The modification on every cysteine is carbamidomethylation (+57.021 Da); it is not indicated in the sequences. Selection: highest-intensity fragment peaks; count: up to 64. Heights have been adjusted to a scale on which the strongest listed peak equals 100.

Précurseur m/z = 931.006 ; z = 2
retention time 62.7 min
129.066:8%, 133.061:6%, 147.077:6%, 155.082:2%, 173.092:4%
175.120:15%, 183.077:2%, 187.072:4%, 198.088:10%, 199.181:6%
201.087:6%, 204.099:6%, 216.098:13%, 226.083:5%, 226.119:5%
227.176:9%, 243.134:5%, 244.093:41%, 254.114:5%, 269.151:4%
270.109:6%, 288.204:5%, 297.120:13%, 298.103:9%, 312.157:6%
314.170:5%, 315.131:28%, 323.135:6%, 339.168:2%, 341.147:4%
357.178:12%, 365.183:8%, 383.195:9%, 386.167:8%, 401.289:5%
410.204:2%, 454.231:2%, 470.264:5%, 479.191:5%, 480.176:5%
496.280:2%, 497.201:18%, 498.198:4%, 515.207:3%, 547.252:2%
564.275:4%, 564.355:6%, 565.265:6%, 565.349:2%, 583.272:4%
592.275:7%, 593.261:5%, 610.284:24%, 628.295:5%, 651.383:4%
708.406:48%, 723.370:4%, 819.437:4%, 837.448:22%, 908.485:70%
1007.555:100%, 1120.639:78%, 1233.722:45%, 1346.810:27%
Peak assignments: 175.12: y1 +R, 288.20: y2 +I, 401.29: y3 +L, 564.36: y4 +Y, 651.38: y5 +S, 708.41: y6 +G, 837.45: y7 +E, 908.49: y8 +A, 1007.56: y9 +V, 1120.64: y10 +I, 1233.72: y11 +L, 1346.81: y12 +L, 201.09: b2 +EA, 515.21: b5 +ADQ, 628.30: b6 +L, 819.44: y7-H2O, 183.08: b2-H2O, 254.11: b3-H2O, 497.20: b5-H2O, 610.28: b6-H2O, 723.37: b7-H2O, 173.09: a2, 187.07: int. AD, 199.18: int. LL-CO, 216.10: int. DQ-CO, 227.18: int. LL, 244.09: int. DQ, 315.13: int. ADQ, 357.18: int. DQL, 386.17: int. AADQ, 470.26: int. DQLL
Candidates:
1) EAADQLLIVAEGSYLIR (confidence 99%)
Modified residues: none; Elemental formula: C83H137N21O27; Calculated mass: 1859.9993 Da; Share of listed intensity explained: 78%; Backbone bonds with an ion: 13 of 16; Source protein: N-chimaerin (CHN1, P15882); Protein positions: 57-73; Protein's organism: Homo sapiens; Order not fixed by the main ion series: E1-A2, A3-Q5

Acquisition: The sample was sourced from Homo sapiens. Proteins were digested with trypsin. Note that fragmentation was by HCD.